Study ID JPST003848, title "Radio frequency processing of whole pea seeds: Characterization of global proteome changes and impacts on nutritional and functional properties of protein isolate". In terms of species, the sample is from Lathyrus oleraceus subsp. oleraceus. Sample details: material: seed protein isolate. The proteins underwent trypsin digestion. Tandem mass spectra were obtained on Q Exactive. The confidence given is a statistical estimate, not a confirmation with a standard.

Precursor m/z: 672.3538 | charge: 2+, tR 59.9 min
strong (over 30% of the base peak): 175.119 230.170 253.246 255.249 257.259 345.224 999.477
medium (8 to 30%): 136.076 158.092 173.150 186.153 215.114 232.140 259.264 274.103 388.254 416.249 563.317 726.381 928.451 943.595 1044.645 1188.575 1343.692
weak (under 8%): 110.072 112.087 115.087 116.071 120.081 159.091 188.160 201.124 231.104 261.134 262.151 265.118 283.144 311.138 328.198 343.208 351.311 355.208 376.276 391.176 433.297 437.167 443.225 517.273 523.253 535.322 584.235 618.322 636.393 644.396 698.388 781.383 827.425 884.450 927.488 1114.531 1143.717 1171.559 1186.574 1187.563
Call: [TMT6plex]-WFYTGDIGR
Conf.: very high
Alternative assignments: none in contention
PTMs: a TMT 6/10/11-plex tag on the N-terminus | Elemental formula: C61[13C]4H91N14[15N]O16 | Matched intensity: 56% | Precursor neutral mass: 1342.693 Da | Residues whose order the peaks leave open: none
Fragment annotation:
R-NH3 immonium: 112.087
F immonium: 120.081
Y immonium: 136.076
y1-NH3: 158.092
W immonium: 159.091
y1: 175.119
y2-NH3: 215.114
intact tag: 230.170
y2: 232.140
internal YT: 265.118
internal TGD: 274.103
internal FY-CO: 283.144
internal FY: 311.138
y3-NH3: 328.198
y3: 345.224
a1: 388.254
b1: 416.249
internal YTGD: 437.167
y4-NH3: 443.225
y5: 517.273
a2: 535.322
b2: 563.317
y6: 618.322
a3: 698.388
b3: 726.381
y7: 781.383
b4: 827.425
b5: 884.450
y8: 928.451
b6: 999.477
precursor: 1343.692